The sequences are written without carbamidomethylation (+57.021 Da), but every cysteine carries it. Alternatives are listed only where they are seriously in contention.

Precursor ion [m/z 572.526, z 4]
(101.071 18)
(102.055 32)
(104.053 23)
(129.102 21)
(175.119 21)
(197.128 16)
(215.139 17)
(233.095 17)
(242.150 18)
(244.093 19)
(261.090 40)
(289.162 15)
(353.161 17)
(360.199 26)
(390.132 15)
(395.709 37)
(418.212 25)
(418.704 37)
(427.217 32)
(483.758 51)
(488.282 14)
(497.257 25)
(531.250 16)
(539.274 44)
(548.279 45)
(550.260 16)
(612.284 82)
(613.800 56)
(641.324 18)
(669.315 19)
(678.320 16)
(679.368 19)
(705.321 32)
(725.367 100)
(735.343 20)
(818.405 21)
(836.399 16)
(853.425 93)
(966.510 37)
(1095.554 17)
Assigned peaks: 175.12 y1; 289.16 y2; 360.20 y3; 497.26 y4; 612.28 y5; 725.37 y6; 853.43 y7; 427.22 y7^2; 966.51 y8; 483.76 y8^2; 1095.55 y9; 548.28 y9^2; 613.80 y10^2; 678.32 y11^2; 735.34 y12^2; 129.10 b2^2; 705.32 b6; 353.16 b6^2; 818.41 b7; 531.25 b9^2; 836.40 y7-NH3; 418.21 y7-H2O^2; 418.70 y7-NH3^2; 539.27 y9-H2O^2; 669.32 y11-H2O^2; 641.32 b6-CH4SO; 233.10 internal EM-CO; 242.15 internal IQ; 244.09 internal NE; 261.09 internal EM; 390.13 internal EME; 101.07 imm Q; 102.06 imm E; 104.05 imm M
Rank 1: KKM(ox)EGDLNEMEIQLS(fo)HANR
Estimated confidence: 0.90
Calculated monoisotopic mass: 2286.0733 Da; Intensity explained: 90%; Cleavages seen: 14 of 18; Neutral mass: 2286.075 Da

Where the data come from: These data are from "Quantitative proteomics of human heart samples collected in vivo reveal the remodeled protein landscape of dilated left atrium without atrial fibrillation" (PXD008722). The sample was obtained from Homo sapiens. The sample: material: right atrium biopsy; clinical group: mitral valve regurgitation; fraction: 1. The proteins had been digested by trypsin. The instrument in this experiment was Q Exactive; ions were fragmented by HCD.